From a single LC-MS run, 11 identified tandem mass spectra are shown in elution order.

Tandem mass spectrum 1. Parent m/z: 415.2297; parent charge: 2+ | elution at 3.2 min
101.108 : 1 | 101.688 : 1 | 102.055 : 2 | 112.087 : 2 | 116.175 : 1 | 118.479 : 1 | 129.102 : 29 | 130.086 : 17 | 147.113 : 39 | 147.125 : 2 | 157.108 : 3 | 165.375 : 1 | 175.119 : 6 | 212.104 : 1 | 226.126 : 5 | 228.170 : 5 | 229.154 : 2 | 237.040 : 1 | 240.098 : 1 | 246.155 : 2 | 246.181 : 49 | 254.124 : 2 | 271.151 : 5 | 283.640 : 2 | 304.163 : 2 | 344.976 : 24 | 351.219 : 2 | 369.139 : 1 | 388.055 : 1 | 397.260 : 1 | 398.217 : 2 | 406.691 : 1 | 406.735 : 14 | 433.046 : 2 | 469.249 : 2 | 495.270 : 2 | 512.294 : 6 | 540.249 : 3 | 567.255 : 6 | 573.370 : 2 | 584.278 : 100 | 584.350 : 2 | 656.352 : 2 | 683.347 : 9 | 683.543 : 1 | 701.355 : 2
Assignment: RNPTDVK (very strong, 99%)
Taxon: Marchantia polymorpha
Observed mass: 828.445 Da
Assignments: immonium K at 101.11, immonium R-NH3 at 112.09, y1-H2O at 129.10, y1-NH3 at 130.09, y1 at 147.11, internal NP at 212.10, b4-H2O(2+) at 226.13, y2-H2O at 228.17, y2-NH3 at 229.15, y2 at 246.18, b2-NH3 at 254.12, b2 at 271.15, b5-H2O(2+) at 283.64, b4 at 469.25, b5-NH3 at 567.26, b5 at 584.28, b6 at 683.35

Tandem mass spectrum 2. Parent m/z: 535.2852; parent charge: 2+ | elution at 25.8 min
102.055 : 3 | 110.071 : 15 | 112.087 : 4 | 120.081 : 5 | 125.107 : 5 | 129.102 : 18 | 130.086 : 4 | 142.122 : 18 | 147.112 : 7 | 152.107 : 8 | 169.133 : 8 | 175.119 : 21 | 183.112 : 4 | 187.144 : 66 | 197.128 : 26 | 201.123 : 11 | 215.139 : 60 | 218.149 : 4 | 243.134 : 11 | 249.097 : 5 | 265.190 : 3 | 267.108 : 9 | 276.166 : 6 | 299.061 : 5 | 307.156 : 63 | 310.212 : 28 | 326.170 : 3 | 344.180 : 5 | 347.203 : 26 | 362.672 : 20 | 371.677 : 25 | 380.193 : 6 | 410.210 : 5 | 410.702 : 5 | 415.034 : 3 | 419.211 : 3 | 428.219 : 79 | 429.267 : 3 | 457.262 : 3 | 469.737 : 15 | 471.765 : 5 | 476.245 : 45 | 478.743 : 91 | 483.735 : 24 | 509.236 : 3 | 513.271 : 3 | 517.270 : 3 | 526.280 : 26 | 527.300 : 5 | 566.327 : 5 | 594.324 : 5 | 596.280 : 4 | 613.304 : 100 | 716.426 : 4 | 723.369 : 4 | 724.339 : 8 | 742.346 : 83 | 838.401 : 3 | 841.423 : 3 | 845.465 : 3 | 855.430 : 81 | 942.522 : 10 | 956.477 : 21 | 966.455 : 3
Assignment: LTLEHEATR (very strong, 99%)
Taxon: Marchantia polymorpha
Observed mass: 1068.556 Da
Assignments: immonium E at 102.06, immonium H at 110.07, immonium R-NH3 at 112.09, y1 at 175.12, a2 at 187.14, b2-H2O at 197.13, b2 at 215.14, internal LE at 243.13, internal EH-H2O at 249.10, internal EH at 267.11, y2 at 276.17, y5(2+) at 307.16, b3-H2O at 310.21, internal TLE-H2O at 326.17, internal TLE at 344.18, y3 at 347.20, y6-H2O(2+) at 362.67, y6(2+) at 371.68, internal LEH at 380.19, y7-H2O(2+) at 419.21, y7(2+) at 428.22, a4 at 429.27, b4 at 457.26, y8-H2O(2+) at 469.74, y4 at 476.25, y8(2+) at 478.74, internal LEHE at 509.24, parent-H2O(2+) at 526.28, a5 at 566.33, b5 at 594.32, y5-NH3 at 596.28, y5 at 613.30, b6 at 723.37, y6-H2O at 724.34, y6 at 742.35, y7-NH3 at 838.40, y7 at 855.43, y8 at 956.48

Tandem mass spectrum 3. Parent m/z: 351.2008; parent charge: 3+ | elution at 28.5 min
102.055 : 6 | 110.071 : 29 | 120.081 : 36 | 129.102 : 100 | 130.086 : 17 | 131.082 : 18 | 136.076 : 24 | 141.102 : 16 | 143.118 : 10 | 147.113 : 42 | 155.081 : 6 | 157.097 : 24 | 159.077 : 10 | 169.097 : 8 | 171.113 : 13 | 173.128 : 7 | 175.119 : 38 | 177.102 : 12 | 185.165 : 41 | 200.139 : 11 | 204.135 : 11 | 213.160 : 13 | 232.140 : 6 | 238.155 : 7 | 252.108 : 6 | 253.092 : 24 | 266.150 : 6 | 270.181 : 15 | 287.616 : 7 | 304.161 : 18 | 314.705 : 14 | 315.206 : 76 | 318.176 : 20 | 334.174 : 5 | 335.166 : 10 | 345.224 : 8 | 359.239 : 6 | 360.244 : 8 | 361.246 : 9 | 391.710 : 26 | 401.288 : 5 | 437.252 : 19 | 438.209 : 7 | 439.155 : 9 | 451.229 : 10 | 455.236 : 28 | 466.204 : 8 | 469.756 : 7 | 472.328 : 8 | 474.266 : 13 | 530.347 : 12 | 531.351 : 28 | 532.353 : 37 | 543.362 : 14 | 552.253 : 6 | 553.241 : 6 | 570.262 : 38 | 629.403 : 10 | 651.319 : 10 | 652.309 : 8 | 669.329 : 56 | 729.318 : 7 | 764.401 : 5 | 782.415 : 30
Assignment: IGVIVDHNGK (very strong, 99%)
Observed mass: 1050.581 Da
Assignments: immonium H at 110.07, y1-H2O at 129.10, y1-NH3 at 130.09, a2 at 143.12, y1 at 147.11, b2 at 171.11, y2 at 204.14, b3 at 270.18, y3 at 318.18, y6(2+) at 335.17, y7(2+) at 391.71, y4-NH3 at 438.21, y4 at 455.24, internal VDHN at 466.20, y9(2+) at 469.76, y5-H2O at 552.25, y5-NH3 at 553.24, y5 at 570.26, y6-H2O at 651.32, y6-NH3 at 652.31, y6 at 669.33, y7-H2O at 764.40, y7 at 782.42

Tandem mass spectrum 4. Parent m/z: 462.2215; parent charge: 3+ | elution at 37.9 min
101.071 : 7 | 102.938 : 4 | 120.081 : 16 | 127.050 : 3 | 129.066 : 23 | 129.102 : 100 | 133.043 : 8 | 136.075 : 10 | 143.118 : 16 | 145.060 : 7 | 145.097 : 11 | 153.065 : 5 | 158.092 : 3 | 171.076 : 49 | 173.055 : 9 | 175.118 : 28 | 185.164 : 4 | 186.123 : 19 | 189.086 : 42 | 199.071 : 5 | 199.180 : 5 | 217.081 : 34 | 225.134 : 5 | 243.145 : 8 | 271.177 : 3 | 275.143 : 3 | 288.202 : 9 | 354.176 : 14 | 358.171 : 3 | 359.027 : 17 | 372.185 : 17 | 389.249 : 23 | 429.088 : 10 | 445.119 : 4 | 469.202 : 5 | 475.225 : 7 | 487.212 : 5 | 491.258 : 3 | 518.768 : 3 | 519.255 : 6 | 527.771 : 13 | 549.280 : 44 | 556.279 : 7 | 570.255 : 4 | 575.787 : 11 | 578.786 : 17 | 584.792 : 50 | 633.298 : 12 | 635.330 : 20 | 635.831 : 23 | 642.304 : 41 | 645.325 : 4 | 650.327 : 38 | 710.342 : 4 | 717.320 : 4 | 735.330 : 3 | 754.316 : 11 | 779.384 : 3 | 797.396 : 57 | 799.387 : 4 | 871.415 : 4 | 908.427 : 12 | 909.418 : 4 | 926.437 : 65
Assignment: TDGGKEFTC[Carbamidomethyl]TLR (very strong, 99%)
Taxon: Marchantia polymorpha
Observed mass: 1383.643 Da
Assignments: immonium F at 120.08, immonium C(cam) at 133.04, internal DG-CO at 145.06, y1-NH3 at 158.09, internal DG at 173.06, y1 at 175.12, y3-H2O(2+) at 186.12, a2 at 189.09, b2-H2O at 199.07, b2 at 217.08, internal GGK at 243.15, y2-NH3 at 271.18, y4(2+) at 275.14, y2 at 288.20, internal DGGK at 358.17, internal GGKE at 372.19, y3 at 389.25, y8-H2O(2+) at 518.77, y8-NH3(2+) at 519.26, y8(2+) at 527.77, y4 at 549.28, y9(2+) at 556.28, b6-H2O at 570.26, y10-H2O(2+) at 575.79, y10(2+) at 584.79, y5-NH3 at 633.30, y11(2+) at 642.30, y5 at 650.33, b7-H2O at 717.32, b7 at 735.33, y6-H2O at 779.38, y6 at 797.40, y7-H2O at 908.43, y7-NH3 at 909.42, y7 at 926.44

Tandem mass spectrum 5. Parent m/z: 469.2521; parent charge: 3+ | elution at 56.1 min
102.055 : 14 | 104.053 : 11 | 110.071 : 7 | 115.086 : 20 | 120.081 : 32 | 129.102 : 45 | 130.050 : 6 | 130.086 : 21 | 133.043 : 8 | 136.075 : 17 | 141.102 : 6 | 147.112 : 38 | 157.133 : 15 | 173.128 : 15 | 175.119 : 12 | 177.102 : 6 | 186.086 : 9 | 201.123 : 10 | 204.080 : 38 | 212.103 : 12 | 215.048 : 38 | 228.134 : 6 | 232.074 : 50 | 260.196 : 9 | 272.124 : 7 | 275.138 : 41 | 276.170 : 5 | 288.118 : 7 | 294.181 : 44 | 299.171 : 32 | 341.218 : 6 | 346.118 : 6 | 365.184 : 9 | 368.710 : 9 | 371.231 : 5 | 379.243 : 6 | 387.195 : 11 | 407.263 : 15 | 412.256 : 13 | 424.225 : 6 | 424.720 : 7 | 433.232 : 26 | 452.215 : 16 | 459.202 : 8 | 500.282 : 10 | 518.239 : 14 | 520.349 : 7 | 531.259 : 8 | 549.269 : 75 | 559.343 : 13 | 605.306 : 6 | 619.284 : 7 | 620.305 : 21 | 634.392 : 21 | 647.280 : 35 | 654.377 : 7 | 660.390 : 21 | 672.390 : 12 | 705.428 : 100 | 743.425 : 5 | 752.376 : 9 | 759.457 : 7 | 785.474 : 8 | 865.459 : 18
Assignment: RETMEVTGEILK (very strong, 99%)
Taxon: Marchantia polymorpha
Observed mass: 1404.734 Da
Assignments: immonium E at 102.06, immonium M at 104.05, y1-H2O at 129.10, y1-NH3 at 130.09, y1 at 147.11, y2 at 260.20, y7-H2O(2+) at 371.23, b3 at 387.20, b4 at 518.24, y5 at 559.34, a5 at 619.28, b5 at 647.28, y6 at 660.39, y7 at 759.46

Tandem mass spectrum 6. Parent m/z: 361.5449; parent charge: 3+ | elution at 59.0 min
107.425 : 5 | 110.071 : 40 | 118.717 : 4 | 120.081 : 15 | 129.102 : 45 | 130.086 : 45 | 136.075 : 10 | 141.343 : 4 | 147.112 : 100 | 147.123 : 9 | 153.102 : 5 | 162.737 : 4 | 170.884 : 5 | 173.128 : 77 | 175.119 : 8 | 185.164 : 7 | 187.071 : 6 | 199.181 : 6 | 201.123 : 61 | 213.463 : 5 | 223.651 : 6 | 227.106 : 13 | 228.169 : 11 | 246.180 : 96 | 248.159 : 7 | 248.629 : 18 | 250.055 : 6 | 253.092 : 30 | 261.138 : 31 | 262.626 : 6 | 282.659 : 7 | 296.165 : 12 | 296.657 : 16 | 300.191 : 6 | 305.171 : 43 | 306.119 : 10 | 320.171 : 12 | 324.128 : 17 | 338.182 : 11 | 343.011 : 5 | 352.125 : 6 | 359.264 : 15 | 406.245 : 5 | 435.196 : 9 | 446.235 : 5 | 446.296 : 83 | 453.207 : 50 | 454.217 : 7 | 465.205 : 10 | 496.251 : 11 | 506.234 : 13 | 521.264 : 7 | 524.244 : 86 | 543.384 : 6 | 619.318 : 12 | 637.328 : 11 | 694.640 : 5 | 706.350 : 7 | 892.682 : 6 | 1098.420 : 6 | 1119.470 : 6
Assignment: SLHDALSIVK (very strong, 99%)
Taxon: Marchantia polymorpha
Observed mass: 1081.613 Da
Assignments: immonium H at 110.07, y1-H2O at 129.10, y1-NH3 at 130.09, y1 at 147.11, a2 at 173.13, internal DA at 187.07, b2 at 201.12, y4(2+) at 223.65, b4(2+) at 227.11, y2-H2O at 228.17, y2 at 246.18, internal HD at 253.09, b5(2+) at 262.63, internal SIV at 300.19, b3-H2O at 320.17, internal HDA at 324.13, b3 at 338.18, y3 at 359.26, b4-H2O at 435.20, y4 at 446.30, b4 at 453.21, a5 at 496.25, b5-H2O at 506.23, b5 at 524.24, b6-H2O at 619.32, b6 at 637.33, b7-H2O at 706.35

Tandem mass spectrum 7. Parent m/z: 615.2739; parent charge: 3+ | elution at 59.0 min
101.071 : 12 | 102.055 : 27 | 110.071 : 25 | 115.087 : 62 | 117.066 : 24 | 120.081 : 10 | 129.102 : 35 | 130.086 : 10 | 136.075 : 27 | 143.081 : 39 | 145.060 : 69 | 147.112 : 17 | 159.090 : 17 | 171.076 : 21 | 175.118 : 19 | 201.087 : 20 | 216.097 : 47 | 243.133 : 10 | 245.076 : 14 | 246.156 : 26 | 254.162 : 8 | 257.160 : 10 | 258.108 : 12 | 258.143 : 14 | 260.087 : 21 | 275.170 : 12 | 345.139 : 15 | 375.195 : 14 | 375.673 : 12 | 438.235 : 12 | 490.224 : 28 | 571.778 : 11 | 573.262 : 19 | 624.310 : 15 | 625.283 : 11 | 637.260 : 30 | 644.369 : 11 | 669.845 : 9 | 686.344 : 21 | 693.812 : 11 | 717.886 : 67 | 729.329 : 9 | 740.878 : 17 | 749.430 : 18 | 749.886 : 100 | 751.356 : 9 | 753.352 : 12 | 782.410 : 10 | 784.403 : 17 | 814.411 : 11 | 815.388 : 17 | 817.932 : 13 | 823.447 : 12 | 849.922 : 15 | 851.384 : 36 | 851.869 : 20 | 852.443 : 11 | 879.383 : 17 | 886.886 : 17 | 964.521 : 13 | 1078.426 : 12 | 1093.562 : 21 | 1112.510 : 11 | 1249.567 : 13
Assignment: AADEAHHDMLEWYQK (very strong, 99%)
Taxon: Marchantia polymorpha
Observed mass: 1842.800 Da
Assignments: immonium Q at 101.07, immonium E at 102.06, immonium H at 110.07, a2 at 115.09, y1-H2O at 129.10, y1-NH3 at 130.09, immonium Y at 136.08, b2 at 143.08, y1 at 147.11, immonium W at 159.09, y2-H2O at 257.16, b3 at 258.11, y2-NH3 at 258.14, y2 at 275.17, y3 at 438.24, y4 at 624.31, y9(2+) at 625.28, y10(2+) at 693.81, y11(2+) at 729.33, y5 at 753.35, y13(2+) at 851.38, y14(2+) at 886.89, y8 at 1112.51, y9 at 1249.57
Probable co-eluting peptide: SGAEPRPGVLELM[Oxidation]DEAR (3+), giving b2 at 145.06, y1 at 175.12, b3 at 216.10, y2 at 246.16, b4 at 345.14, y3 at 375.20, y4 at 490.22, y5 at 637.26, y7 at 879.38, b10 at 964.52, b11 at 1093.56

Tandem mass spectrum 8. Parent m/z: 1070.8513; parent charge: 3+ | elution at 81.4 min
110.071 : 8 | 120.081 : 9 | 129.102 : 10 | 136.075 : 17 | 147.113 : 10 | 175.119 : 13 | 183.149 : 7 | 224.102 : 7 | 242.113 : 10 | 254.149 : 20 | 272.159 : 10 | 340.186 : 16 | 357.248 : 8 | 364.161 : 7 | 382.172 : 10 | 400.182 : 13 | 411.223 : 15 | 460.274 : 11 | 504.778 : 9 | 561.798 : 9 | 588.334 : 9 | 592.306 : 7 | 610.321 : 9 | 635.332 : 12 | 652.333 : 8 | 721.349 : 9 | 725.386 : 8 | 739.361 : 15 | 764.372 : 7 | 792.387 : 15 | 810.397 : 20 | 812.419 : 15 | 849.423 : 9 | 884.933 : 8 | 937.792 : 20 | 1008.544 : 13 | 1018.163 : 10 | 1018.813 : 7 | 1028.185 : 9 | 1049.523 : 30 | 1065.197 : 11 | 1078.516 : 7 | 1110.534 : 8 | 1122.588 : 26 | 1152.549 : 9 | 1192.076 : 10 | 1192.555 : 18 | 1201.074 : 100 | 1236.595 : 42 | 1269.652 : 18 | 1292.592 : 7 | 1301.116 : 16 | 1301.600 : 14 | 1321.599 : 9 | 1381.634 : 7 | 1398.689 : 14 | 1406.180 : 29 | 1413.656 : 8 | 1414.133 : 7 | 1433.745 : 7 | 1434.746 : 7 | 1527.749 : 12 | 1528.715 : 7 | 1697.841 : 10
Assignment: SAGPSPLEAPSNGGGYAGLEEFGGPVSHQALEK (very strong, 99%)
Taxon: Marchantia polymorpha
Observed mass: 3209.532 Da
Assignments: immonium H at 110.07, immonium F at 120.08, y1-H2O at 129.10, immonium Y at 136.08, y1 at 147.11, internal GPS-H2O at 224.10, internal GPS at 242.11, internal GPV at 254.15, internal PLE at 340.19, b5-H2O at 382.17, b5 at 400.18, internal PLEA at 411.22, y4 at 460.27, y9(2+) at 504.78, y11(2+) at 561.80, y5 at 588.33, b7-H2O at 592.31, b7 at 610.32, y12(2+) at 635.33, b8-H2O at 721.35, y6 at 725.39, b8 at 739.36, y14(2+) at 764.37, b9-H2O at 792.39, b9 at 810.40, y7 at 812.42, y16(2+) at 849.42, y17(2+) at 884.93, y9 at 1008.54, y31(3+) at 1018.16, y11 at 1122.59, y23(2+) at 1152.55, y24-H2O(2+) at 1192.08, y24-NH3(2+) at 1192.56, y24(2+) at 1201.07, y25(2+) at 1236.60, y12 at 1269.65, y26-NH3(2+) at 1292.59, y26(2+) at 1301.12, y13 at 1398.69, y28(2+) at 1406.18, y14 at 1527.75, y16 at 1697.84

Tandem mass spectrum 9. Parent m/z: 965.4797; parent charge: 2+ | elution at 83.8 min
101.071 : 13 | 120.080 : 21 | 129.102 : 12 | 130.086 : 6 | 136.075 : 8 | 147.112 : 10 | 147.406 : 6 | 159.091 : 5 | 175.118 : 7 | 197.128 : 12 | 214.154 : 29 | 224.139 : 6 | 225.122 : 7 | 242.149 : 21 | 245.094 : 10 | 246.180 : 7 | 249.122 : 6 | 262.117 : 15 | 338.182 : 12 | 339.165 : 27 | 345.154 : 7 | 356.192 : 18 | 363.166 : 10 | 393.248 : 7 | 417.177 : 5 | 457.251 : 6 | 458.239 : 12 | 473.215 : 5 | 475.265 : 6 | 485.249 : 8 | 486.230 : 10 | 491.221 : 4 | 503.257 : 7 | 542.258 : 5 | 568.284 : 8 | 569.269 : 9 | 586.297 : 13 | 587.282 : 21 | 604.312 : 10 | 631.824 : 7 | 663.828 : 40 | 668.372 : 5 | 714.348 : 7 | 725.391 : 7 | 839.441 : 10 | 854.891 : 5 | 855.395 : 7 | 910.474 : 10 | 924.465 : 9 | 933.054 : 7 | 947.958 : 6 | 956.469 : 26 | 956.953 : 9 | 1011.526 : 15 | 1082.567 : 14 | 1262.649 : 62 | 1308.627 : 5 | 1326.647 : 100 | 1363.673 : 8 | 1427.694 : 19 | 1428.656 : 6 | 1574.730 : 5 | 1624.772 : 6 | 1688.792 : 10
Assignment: QINFTPM[Oxidation]ATANGGFAFVK (very strong, 99%)
Taxon: Marchantia polymorpha
Observed mass: 1928.945 Da
Assignments: a1 at 101.07, immonium F at 120.08, y1-H2O at 129.10, y1-NH3 at 130.09, y1 at 147.11, a2 at 214.15, b2-H2O at 224.14, b2-NH3 at 225.12, b2 at 242.15, internal PM[Oxidation] at 245.09, y2 at 246.18, internal FT at 249.12, internal NF at 262.12, b3-H2O at 338.18, b3-NH3 at 339.17, internal NFT-H2O at 345.15, b3 at 356.19, internal NFT at 363.17, y3 at 393.25, internal TPM[Oxidation]A at 417.18, a4 at 475.27, b4-H2O at 485.25, b4-NH3 at 486.23, b4 at 503.26, b5-H2O at 586.30, b5-NH3 at 587.28, b5 at 604.31, y13-CH4SO(2+) at 631.82, y13(2+) at 663.83, y6 at 668.37, y14(2+) at 714.35, y7 at 725.39, y8 at 839.44, y9 at 910.47, parent-H2O(2+) at 956.47, parent-NH3(2+) at 956.95, y10 at 1011.53, y11 at 1082.57, y13-CH4SO at 1262.65, y13-H2O at 1308.63, y13 at 1326.65, y14 at 1427.69, y16 at 1688.79

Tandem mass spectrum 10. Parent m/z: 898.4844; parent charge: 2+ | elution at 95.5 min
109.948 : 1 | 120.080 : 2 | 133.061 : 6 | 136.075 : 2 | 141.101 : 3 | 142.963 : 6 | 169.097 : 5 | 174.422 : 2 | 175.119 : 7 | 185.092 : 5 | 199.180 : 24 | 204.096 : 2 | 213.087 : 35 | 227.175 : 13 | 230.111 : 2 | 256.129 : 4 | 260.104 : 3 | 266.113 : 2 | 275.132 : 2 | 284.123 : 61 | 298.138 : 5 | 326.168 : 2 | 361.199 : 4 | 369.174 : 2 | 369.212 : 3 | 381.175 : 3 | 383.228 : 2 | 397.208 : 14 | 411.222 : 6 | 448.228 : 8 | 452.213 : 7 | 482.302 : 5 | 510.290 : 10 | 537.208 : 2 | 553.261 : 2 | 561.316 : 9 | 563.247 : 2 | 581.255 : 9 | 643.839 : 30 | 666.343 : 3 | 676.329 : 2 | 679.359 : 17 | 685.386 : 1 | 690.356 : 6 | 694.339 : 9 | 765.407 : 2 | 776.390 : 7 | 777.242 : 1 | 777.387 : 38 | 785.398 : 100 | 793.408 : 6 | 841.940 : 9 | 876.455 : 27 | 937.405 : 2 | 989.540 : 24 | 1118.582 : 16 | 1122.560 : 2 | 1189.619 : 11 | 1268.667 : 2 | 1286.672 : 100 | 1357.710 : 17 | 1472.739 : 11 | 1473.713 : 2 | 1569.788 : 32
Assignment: ILPDAPAELVSELSWR (very strong, 99%)
Observed mass: 1794.954 Da
Assignments: internal AP-CO at 141.10, internal AP at 169.10, y1 at 175.12, internal PD-CO at 185.09, a2 at 199.18, internal PD at 213.09, b2 at 227.18, internal PDA at 284.12, internal PAE at 298.14, internal LPD at 326.17, y2 at 361.20, internal APAE at 369.17, internal PDAP at 381.18, internal LPDA at 397.21, internal PAEL at 411.22, y3 at 448.23, internal PDAPA at 452.21, b5 at 510.29, y4 at 561.32, internal PDAPAE at 581.26, y11(2+) at 643.84, y12(2+) at 679.36, y5 at 690.36, y14-H2O(2+) at 776.39, y6 at 777.39, y14(2+) at 785.40, y15(2+) at 841.94, y7 at 876.46, y8 at 989.54, y9 at 1118.58, y10 at 1189.62, y11-H2O at 1268.67, y11 at 1286.67, y12 at 1357.71, y13 at 1472.74, y14 at 1569.79

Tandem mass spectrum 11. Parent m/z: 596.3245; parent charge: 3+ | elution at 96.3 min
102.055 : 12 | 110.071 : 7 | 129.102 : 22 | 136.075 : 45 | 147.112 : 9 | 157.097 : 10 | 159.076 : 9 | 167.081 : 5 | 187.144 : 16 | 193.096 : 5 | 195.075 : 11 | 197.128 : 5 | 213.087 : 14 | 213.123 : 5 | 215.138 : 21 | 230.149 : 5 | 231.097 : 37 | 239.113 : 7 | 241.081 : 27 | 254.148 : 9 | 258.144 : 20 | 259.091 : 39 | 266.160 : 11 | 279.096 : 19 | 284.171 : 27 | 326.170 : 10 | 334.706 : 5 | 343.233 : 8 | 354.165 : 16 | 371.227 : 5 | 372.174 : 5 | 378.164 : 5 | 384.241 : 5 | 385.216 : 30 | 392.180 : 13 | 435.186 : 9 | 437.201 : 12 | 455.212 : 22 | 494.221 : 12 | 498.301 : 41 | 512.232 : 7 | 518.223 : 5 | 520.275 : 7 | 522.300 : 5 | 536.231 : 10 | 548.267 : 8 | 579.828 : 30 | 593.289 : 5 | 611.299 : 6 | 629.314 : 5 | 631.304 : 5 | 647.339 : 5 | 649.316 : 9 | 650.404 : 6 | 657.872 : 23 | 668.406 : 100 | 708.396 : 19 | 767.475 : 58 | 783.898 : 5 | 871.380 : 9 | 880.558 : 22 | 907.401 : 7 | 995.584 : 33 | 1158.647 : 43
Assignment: EELTGVYDLVAVLTHK (very strong, 99%)
Observed mass: 1785.952 Da
Assignments: a1 at 102.06, immonium H at 110.07, y1-H2O at 129.10, immonium Y at 136.08, y1 at 147.11, internal GV at 157.10, internal TG at 159.08, internal LT-CO at 187.14, internal LT-H2O at 197.13, internal LT at 215.14, a2 at 231.10, internal TH at 239.11, b2-H2O at 241.08, internal TGV at 258.14, b2 at 259.09, y2-H2O at 266.16, internal YD at 279.10, y2 at 284.17, y6(2+) at 334.71, b3-H2O at 354.17, internal LTGV at 371.23, b3 at 372.17, internal VYD at 378.16, y7(2+) at 384.24, y3 at 385.22, internal YDL at 392.18, internal GVYD at 435.19, b4-H2O at 455.21, y4 at 498.30, b5-H2O at 512.23, y10(2+) at 579.83, b6-H2O at 611.30, b6 at 629.31, y12(2+) at 657.87, y6 at 668.41, y13(2+) at 708.40, y7 at 767.48, y8 at 880.56, b8 at 907.40, y9 at 995.58, y10 at 1158.65

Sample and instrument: This sample is of Marchantia polymorpha origin. The sample: run type: fraction series; material: thallus with rhizoids; pooled conditions: Tak-1, Tak-2, Mpfer-1, Mpmri-1; extract: strong cation exchange fractionation; fraction: SCX fraction 8. The digest was prepared with trypsin. Fragmentation was carried out by HCD, with Q Exactive Plus as the instrument.